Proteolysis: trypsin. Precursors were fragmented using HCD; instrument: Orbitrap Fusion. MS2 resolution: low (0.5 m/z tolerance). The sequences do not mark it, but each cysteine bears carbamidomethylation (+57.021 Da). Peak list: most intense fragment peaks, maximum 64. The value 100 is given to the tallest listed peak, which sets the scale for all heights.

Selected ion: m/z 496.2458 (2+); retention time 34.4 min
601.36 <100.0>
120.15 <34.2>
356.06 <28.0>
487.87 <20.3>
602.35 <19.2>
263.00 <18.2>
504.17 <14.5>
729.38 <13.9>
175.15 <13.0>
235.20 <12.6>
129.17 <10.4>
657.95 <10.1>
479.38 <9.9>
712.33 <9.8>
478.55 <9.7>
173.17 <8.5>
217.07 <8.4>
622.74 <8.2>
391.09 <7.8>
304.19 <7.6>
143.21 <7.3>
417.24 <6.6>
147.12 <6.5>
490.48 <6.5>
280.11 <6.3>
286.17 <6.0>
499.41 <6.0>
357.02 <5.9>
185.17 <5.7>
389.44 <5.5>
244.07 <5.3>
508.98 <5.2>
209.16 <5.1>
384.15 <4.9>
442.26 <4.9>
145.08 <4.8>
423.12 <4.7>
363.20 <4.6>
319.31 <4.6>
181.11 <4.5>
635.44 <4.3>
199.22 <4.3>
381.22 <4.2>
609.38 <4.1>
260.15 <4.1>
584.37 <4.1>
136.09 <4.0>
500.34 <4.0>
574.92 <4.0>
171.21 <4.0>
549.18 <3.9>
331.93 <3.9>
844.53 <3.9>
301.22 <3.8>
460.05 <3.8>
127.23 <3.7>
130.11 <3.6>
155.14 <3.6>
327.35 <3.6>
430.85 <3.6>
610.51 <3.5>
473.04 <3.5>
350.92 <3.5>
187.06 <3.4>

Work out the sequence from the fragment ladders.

Converting the precursor at m/z 496.2458 (2+) to neutral mass gives 990.477 Da.

y ladder from the C-terminus, baseline water + proton = 19.018:
y1 175.15: +156.13 = R
y2 304.19: +129.04 = E
y3 417.24: +113.05 = L/I
y4 504.17: +86.93 = S
y5 601.36: +97.19 = P
y6 729.38: +128.02 = K/Q
Difference between MH+ and the last y ion: 262.10 = a gap, perhaps D + F, or D + M(+15.99), or M + M, or V + Y

The b ladder begins at 1.007 (a proton) and is read from the N-terminus:
b2 263.00: +261.99 = a gap, perhaps D + F, or D + M(+15.99), or M + M, or V + Y
b3 391.09: +128.09 = K/Q

Partial sequence: <261.99>(K/Q)PSLER. L = Leu or Ile.

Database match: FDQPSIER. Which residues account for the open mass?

FD accounts for the 261.99 gap (calc. 262.095).
Whole peptide: calculated 990.477 Da, measured 990.477.

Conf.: 0.99
Ion assignments: 175.15 = y1+; 235.20 = a2+; 263.00 = b2+; 286.17 = y2-H2O+; 304.19 = y2+; 363.20 = a3+; 391.09 = b3+; 417.24 = y3+; 504.17 = y4+; 584.37 = y5-NH3+; 601.36 = y5+; 602.35 = y5+ isotope; 712.33 = y6-NH3+; 729.38 = y6+